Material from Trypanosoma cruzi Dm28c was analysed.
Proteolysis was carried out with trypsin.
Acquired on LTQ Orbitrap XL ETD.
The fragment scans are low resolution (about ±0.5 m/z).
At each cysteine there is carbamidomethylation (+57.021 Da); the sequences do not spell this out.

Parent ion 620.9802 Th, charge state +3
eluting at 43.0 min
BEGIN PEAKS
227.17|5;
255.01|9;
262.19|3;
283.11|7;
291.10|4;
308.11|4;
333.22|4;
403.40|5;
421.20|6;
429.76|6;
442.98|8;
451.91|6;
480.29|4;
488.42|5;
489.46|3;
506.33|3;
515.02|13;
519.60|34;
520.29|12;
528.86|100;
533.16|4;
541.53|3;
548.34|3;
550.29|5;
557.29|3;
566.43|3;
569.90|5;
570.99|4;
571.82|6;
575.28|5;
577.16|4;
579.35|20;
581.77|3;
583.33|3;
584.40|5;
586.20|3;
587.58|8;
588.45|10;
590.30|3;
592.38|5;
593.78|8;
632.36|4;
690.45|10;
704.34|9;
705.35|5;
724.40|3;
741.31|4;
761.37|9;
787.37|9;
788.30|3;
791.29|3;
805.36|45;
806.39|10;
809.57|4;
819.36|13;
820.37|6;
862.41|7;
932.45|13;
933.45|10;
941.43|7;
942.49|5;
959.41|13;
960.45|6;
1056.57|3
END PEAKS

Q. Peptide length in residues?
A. Length: 17 residues.

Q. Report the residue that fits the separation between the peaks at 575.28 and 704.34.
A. The gap comes to 129.06. The residue that fits is glutamate (E), residue mass 129.04.

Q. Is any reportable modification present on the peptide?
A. Yes - oxidation on M1.

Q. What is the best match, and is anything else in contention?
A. M(+15.99)ADKLETPPTELADVSK - 99%

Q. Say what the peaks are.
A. {"y3+": 333.22, "y9++": 480.29, "y10++": 528.86, "b5-H2O+": 557.29, "b5+": 575.28, "y11++": 579.35, "y6+": 632.36, "b6+": 704.34, "b6+ isotope": 705.35, "y7+": 761.37, "b7-H2O+": 787.37, "b7+": 805.36, "b7+ isotope": 806.39, "y8+": 862.41, "y9-H2O+": 941.43, "y9+": 959.41, "y9+ isotope": 960.45, "y10+": 1056.57}

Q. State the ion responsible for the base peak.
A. Peak m/z 528.86 -> y10++: the last 10 residues (PPTELADVSK), charge 2+.

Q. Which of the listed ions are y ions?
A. y3, y6, y7, y8, y9, y10 and y11.

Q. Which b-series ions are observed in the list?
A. b5, b6 and b7.

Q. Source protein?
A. Uncharacterized protein (C4B63_251g19, A0A2V2UJG6), residues 328 to 344 (not unique: other genes encoding it, 1).